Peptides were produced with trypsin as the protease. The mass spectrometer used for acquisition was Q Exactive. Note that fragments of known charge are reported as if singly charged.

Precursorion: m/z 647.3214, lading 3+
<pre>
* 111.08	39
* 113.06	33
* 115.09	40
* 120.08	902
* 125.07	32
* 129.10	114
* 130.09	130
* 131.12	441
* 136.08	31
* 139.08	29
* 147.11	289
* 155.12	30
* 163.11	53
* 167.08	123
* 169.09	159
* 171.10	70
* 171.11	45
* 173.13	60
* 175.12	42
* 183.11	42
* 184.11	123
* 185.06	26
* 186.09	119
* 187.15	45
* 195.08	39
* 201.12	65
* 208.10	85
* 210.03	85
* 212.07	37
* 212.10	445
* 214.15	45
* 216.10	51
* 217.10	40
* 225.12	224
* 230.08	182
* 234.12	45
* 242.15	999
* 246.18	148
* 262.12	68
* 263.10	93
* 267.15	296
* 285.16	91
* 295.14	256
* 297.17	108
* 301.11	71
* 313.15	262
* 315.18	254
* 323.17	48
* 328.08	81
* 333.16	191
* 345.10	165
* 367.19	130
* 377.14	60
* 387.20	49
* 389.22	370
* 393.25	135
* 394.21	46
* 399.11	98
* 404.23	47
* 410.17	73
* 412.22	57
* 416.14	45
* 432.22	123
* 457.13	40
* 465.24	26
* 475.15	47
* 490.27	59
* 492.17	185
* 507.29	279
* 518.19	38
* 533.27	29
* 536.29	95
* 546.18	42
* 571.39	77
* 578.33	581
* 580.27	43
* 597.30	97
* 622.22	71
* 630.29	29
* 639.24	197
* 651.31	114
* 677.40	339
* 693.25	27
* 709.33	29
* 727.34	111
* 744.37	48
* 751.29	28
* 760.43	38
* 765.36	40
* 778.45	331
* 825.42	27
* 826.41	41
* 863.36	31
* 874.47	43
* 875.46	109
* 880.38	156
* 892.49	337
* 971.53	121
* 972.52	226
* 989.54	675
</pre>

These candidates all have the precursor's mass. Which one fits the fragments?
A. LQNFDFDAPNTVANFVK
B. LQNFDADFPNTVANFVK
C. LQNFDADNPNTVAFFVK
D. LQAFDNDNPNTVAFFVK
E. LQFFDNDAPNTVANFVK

Candidate E. Series b and y, matched ions: 12 for A, 10 for B, 4 for C, 4 for D and 15 for E.

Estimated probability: 99%
Assignments:
147.11: y1+ +K
246.18: y2+ +V
393.25: y3+ +F
507.29: y4+ +N
578.33: y5+ +A
677.40: y6+ +V
778.45: y7+ +T
892.49: y8+ +N
989.54: y9+ +P
242.15: b2+ +LQ
389.22: b3+ +F
536.29: b4+ +F
651.31: b5+ +D
765.36: b6+ +N
880.38: b7+ +D
129.10: y1-H2O+
130.09: y1-NH3+
490.27: y4-NH3+
760.43: y7-H2O+
874.47: y8-H2O+
875.46: y8-NH3+
971.53: y9-H2O+
972.52: y9-NH3+
225.12: b2-NH3+
863.36: b7-NH3+
214.15: a2+
171.11: int(VA)
173.13: int(TV-CO)
183.11: int(TV-H2O)
184.11: int(PN-CO)
186.09: int(AN)
201.12: int(TV)
212.10: int(PN)
216.10: int(NT)
230.08: int(DN)
234.12: int(NF-CO)
262.12: int(NF)
263.10: int(FD)
267.15: int(FF-CO)
285.16: int(VAN)
295.14: int(FF)
301.11: int(NDA)
313.15: int(PNT)
333.16: int(ANF)
345.10: int(DND)
377.14: int(FDN)
410.17: int(FFD)
412.22: int(PNTV)
416.14: int(DNDA)
432.22: int(VANF)
492.17: int(FDND)
597.30: int(PNTVAN)
120.08: Imm-F